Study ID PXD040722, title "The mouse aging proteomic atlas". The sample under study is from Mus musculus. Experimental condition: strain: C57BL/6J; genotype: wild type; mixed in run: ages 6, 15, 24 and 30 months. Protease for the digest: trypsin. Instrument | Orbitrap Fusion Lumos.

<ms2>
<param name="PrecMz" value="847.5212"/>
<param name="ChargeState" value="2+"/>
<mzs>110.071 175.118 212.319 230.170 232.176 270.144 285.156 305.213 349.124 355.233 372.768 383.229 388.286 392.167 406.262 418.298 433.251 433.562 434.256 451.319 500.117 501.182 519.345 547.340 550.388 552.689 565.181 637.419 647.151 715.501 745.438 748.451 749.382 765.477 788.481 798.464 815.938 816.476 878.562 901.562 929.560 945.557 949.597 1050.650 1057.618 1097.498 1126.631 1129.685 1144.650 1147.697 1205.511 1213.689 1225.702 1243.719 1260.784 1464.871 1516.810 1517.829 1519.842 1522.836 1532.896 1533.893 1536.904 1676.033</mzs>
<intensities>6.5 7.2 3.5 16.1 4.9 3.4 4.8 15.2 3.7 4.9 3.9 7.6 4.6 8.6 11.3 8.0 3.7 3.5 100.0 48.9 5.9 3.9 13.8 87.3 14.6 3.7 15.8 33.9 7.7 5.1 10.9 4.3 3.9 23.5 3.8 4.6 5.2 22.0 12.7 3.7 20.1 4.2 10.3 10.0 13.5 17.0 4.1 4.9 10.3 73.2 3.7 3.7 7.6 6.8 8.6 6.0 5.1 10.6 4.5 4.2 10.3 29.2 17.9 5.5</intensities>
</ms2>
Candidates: {"(tmtpro)-EIPTAIQSVK(tmtpro)": "99%"}
PTMs: a TMTpro tag on the N-terminus and a TMTpro tag on K10
Formula: C64[13C]14H134N14[15N]4O22
Calculated monoisotopic mass: 1693.0271 Da
Error: +0.4 ppm
Bond coverage: 9 of 9
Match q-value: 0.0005
Precursor neutral mass: 1693.028 Da
Specificity: one end was not made by the enzyme
Order not shown by the fragments: none
Matched peaks: 451.32: y1, 550.39: y2, 637.42: y3, 765.48: y4, 878.56: y5, 949.60: y6, 1050.65: y7, 1147.70: y8, 1260.78: y9, 434.26: b1, 547.34: b2, 745.44: b4, 816.48: b5, 929.56: b6, 1057.62: b7, 1144.65: b8, 1243.72: b9, 748.45: y4-NH3, 1129.69: y8-H2O, 798.46: b5-H2O, 1126.63: b8-H2O, 1225.70: b9-H2O, 406.26: a1, 519.35: a2, 788.48: a5, 901.56: a6, 270.14: int PTA, 383.23: int IPTA, 305.21: intact tag